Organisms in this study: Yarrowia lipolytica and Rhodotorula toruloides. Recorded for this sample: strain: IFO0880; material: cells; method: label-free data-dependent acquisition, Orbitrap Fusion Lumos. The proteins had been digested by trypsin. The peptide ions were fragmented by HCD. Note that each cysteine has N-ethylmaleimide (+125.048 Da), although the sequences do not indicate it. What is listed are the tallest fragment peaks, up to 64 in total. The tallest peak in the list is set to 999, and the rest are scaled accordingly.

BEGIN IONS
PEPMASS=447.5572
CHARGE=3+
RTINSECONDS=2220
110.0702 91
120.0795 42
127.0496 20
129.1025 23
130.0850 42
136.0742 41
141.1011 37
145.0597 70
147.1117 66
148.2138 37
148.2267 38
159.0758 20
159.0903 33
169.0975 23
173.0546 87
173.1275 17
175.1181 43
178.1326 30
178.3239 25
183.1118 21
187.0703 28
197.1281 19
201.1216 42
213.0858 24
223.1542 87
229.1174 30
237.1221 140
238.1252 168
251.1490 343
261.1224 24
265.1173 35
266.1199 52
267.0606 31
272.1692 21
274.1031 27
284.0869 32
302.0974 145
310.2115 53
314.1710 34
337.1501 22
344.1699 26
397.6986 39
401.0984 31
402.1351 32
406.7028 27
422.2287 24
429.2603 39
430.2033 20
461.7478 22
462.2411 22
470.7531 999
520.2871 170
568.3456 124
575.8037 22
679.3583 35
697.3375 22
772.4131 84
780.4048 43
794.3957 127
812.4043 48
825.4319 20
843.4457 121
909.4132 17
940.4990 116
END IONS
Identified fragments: {"y_1-H2O": 129.1025, "y_1-NH3": 130.0850, "int(PA-CO)": 141.1011, "a_2": 145.0597, "y_1": 147.1117, "int(GE-CO)": 159.0758, "W immonium": 159.0903, "int(PA)": 169.0975, "b_2": 173.0546, "int(GE)": 187.0703, "int(VP)": 197.1281, "int(EV-CO)": 201.1216, "int(EV)": 229.1174, "a_3": 274.1031, "b_3-H2O": 284.0869, "b_3": 302.0974, "y_7++": 422.2287, "y_3-H2O": 430.2033, "y_8-H2O++": 461.7478, "y_8-NH3++": 462.2411, "y_8++": 470.7531, "y_9++": 520.2871, "y_10-H2O++": 575.8037, "y_6": 772.4131, "y_7-H2O": 825.4319, "y_7": 843.4457, "y_8": 940.4990}
Candidate peptides:
  DGEVPAARPWDK - 0.99
Mods: none; Chemical formula: C59H89N17O19; Theoretical neutral mass: 1339.6521 Da; Mass error: -1.7 ppm; Matched intensity: 53%; Order taken from the database: D1-G2, A7-D11